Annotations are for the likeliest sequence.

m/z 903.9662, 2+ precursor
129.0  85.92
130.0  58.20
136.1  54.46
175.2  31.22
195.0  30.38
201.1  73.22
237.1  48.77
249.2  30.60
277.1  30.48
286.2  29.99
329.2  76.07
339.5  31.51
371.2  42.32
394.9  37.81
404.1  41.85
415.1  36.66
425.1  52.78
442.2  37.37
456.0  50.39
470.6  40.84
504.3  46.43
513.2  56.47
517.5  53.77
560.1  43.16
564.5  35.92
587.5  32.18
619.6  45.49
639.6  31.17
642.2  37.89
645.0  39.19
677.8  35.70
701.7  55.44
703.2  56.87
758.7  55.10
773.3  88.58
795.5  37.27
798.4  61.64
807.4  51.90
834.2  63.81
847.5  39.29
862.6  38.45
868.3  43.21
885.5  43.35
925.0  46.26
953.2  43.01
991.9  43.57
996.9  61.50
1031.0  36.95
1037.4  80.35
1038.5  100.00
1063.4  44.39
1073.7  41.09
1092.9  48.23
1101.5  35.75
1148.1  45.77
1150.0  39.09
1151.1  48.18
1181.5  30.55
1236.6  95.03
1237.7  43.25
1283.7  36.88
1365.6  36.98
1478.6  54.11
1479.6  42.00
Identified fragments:
y1-H2O 129.0
immonium Y 136.1
b2 201.1
b5²⁺ 286.2
b3 329.2
y3 404.1
b4 442.2
y4 517.5
b6 642.2
y6 773.3
y8 1037.4
y10 1236.6
y10 isotope 1237.7
y11 1365.6
y12 1478.6
y12 isotope 1479.6
Putative IDs:
1. SLQLEAQTYQQIQEK - secure
Modified residues: none; Matched intensity: 30%; Backbone bonds with an ion: 9 of 14; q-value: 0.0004; Residues whose order the peaks leave open: S1-L2, T8-Y9, Q13-K15

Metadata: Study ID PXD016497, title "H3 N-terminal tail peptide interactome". The analysed material came from Xenopus laevis. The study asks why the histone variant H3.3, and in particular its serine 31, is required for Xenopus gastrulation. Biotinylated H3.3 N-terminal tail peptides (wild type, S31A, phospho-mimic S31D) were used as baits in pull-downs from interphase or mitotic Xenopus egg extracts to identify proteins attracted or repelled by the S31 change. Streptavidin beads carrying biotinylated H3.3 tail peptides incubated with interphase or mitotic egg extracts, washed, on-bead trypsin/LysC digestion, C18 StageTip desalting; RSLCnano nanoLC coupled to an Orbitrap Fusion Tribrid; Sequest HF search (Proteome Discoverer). Enzyme: trypsin. Fragmentation was done with HCD. Fragment tolerance: 0.5 m/z.